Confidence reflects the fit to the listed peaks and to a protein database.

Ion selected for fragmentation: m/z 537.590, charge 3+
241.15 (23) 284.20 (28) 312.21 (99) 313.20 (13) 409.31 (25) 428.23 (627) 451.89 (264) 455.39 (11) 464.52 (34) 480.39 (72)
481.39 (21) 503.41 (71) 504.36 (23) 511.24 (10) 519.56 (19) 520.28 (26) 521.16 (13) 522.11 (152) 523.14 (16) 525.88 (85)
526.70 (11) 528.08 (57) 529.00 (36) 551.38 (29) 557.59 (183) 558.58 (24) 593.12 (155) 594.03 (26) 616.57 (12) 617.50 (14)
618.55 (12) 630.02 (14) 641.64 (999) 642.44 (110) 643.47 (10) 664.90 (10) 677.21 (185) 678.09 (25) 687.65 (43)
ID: EEAPAADEEEAPKPK (fairly confident)
Modified residues: none | Formula: C68H107N17O28 | Theoretical neutral mass: 1609.7471 Da | Share of listed intensity explained: 76% | Bonds covered: 6 of 14 | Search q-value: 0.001
Peak labels: 464.52 y8++; 522.11 y9++ +D; 557.59 y10++ +A; 593.12 y11++ +A; 641.64 y12++ +P; 428.23 y12+++; 677.21 y13++ +A; 451.89 y13+++; 241.15 b2-H2O; 312.21 b3-H2O

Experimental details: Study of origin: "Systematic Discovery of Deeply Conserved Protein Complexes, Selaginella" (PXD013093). The material is from Selaginella moellendorffii. Enzymatic digestion was performed using trypsin. Spectrometer: Orbitrap Fusion Lumos. Fragment m/z values are accurate only to about 0.5.